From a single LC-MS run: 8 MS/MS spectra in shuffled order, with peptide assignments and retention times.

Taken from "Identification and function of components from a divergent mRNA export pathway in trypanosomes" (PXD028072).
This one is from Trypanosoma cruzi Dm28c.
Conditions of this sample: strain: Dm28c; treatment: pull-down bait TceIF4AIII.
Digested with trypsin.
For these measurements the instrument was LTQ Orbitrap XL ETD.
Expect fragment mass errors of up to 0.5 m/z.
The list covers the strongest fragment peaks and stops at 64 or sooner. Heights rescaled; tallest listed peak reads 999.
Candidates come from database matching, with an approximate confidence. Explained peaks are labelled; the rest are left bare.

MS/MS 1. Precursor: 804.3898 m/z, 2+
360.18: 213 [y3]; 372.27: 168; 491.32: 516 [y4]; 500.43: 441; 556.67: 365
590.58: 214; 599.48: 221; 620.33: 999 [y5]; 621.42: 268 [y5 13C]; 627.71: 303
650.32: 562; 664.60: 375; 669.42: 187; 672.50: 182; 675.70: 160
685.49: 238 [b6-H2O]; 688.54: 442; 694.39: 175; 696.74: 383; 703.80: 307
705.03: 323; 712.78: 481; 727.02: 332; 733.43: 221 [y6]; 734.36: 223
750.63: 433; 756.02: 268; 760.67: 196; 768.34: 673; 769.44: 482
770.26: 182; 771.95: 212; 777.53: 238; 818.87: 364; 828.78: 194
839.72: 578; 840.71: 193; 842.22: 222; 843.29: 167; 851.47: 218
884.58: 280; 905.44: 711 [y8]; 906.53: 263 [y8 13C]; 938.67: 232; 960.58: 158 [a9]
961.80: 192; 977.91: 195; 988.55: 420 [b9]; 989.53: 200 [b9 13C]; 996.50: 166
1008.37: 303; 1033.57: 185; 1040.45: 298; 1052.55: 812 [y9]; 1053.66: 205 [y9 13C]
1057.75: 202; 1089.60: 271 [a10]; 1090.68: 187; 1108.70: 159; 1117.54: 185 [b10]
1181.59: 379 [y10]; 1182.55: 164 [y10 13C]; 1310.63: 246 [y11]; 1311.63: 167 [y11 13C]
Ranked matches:
1) LAIEEFDGIEMANR (99%)
Elution time: 60.6 minutes

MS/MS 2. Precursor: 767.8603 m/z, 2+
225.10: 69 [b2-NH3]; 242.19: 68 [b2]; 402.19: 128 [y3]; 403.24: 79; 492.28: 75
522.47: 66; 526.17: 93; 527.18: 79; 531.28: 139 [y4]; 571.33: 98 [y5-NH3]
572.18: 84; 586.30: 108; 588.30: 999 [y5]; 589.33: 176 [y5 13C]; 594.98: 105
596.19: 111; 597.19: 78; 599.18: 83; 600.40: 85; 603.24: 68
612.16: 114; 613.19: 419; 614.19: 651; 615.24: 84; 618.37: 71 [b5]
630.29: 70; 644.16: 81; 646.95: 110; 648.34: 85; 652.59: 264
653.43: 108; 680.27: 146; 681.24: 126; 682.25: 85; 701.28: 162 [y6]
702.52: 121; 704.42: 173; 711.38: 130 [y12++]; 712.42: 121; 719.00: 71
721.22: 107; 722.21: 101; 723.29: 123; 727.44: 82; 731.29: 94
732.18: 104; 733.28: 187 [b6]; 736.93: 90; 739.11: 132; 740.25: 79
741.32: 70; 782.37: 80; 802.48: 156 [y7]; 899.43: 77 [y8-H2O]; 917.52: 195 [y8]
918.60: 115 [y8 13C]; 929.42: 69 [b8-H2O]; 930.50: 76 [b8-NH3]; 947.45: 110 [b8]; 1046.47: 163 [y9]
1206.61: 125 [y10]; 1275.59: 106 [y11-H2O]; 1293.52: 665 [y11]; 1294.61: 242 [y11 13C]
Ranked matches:
1) IQSC[Carbamidomethyl]EDTIGELNR (99%)
Elution time: 37.2 minutes

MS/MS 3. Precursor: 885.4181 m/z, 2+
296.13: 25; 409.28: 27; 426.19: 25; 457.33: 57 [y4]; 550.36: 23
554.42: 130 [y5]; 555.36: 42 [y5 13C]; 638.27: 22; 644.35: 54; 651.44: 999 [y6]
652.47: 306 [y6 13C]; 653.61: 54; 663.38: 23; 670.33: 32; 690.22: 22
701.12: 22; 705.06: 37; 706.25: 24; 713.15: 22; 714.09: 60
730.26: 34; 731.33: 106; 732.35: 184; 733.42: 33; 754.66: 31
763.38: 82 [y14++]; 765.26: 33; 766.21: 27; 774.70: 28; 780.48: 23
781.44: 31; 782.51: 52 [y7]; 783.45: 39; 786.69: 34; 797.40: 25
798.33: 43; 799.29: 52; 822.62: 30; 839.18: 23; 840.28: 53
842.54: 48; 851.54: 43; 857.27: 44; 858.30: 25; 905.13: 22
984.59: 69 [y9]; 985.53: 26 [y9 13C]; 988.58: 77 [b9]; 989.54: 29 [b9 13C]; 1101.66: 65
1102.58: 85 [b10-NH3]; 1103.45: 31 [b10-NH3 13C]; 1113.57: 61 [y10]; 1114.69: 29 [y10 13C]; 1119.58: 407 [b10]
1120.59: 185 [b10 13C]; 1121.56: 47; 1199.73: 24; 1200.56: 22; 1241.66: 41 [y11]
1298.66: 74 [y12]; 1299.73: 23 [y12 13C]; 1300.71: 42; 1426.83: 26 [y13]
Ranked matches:
1) MIVQGQESDMPPPGQR (99%)
Elution time: 35.3 minutes

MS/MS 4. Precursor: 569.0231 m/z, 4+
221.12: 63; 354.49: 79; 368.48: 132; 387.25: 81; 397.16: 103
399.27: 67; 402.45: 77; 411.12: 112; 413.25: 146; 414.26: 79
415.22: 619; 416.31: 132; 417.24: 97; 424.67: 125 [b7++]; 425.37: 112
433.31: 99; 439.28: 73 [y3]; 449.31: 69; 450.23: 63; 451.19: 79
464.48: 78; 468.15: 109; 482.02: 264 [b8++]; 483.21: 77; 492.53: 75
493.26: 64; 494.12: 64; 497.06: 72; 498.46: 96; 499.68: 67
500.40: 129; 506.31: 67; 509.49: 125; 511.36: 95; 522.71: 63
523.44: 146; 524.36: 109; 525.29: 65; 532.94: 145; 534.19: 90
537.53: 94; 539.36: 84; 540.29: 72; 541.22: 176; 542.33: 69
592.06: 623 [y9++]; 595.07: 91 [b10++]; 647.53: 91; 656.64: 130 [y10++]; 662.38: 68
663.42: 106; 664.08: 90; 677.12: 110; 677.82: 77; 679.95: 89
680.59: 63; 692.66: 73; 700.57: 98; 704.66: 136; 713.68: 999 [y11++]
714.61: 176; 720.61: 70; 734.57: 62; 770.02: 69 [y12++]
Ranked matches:
1) AQHDWPLNEPRPETYYTR (99%)
Elution time: 61.0 minutes

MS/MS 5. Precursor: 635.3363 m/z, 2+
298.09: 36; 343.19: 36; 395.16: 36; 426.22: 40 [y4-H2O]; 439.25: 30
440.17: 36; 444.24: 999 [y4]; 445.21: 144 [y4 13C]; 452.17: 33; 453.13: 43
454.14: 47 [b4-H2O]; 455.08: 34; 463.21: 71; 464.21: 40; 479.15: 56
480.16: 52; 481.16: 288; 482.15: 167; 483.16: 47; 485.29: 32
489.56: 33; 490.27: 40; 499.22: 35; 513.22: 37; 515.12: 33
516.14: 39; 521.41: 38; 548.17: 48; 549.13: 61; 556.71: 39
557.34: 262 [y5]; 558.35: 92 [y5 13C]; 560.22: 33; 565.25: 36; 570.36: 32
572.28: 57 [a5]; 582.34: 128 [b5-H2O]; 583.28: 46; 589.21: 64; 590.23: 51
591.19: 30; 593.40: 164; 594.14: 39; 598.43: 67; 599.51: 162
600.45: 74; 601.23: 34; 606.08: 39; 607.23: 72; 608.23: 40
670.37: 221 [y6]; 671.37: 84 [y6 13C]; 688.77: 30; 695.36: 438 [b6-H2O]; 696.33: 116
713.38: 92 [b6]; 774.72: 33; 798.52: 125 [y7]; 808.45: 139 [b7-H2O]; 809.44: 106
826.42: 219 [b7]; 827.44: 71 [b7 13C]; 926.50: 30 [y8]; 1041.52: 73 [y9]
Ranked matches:
1) EVDQQLLPAEK (99%)
Elution time: 38.3 minutes

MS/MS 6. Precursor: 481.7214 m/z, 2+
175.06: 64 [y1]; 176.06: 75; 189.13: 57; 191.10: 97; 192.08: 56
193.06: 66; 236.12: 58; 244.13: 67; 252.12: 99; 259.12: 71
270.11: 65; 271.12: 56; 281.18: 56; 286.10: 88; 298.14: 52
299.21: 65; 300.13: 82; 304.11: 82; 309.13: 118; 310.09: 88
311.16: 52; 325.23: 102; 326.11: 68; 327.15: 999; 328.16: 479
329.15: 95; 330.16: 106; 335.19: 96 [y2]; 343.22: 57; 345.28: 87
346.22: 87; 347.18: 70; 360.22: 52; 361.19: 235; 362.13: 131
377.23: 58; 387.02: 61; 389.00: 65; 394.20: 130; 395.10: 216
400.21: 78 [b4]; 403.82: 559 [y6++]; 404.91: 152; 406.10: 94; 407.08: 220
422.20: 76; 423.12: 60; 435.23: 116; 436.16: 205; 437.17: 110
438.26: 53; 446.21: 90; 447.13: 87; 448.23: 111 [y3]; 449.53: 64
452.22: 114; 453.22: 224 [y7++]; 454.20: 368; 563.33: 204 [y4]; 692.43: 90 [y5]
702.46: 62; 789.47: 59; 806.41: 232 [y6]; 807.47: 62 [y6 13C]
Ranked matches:
1) GVNEDLC[Carbamidomethyl]R (99%)
Elution time: 23.9 minutes

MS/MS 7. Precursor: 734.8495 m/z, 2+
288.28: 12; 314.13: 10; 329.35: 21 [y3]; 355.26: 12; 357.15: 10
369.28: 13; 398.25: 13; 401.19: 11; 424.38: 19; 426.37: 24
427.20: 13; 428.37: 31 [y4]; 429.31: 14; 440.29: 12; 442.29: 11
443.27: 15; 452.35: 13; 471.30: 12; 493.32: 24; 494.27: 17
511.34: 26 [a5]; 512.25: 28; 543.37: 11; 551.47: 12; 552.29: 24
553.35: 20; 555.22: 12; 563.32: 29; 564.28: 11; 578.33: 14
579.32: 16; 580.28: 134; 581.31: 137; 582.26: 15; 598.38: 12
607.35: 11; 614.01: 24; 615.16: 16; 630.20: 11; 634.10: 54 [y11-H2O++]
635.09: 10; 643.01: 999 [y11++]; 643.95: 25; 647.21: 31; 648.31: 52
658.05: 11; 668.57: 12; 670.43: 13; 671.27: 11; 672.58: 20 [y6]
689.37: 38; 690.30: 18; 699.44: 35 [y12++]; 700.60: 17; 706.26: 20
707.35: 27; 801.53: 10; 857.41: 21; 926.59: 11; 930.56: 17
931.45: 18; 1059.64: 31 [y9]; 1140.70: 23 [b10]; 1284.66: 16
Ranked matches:
1) ALPQEEEEDVGPR (99%)
Elution time: 33.2 minutes

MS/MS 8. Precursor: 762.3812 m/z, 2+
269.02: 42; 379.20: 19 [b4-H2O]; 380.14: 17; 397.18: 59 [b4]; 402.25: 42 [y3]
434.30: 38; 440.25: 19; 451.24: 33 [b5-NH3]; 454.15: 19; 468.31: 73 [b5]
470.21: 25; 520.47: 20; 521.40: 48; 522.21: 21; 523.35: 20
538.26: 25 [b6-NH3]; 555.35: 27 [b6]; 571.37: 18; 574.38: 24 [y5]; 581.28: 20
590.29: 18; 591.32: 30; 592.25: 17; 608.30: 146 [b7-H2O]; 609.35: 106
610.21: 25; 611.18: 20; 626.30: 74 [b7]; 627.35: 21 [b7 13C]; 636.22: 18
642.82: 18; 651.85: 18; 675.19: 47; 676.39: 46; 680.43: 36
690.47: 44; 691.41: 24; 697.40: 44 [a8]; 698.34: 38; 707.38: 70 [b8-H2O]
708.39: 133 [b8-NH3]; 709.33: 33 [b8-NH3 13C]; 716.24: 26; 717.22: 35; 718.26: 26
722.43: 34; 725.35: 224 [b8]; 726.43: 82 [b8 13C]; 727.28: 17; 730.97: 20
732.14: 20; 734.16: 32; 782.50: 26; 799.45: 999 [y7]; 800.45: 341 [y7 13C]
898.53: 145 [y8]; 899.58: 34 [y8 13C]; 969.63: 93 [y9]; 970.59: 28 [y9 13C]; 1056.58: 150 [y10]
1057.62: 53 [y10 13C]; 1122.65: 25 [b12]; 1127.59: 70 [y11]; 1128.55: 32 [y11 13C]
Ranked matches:
1) PGNQASAVPQGDVQR (99%)
Elution time: 25.1 minutes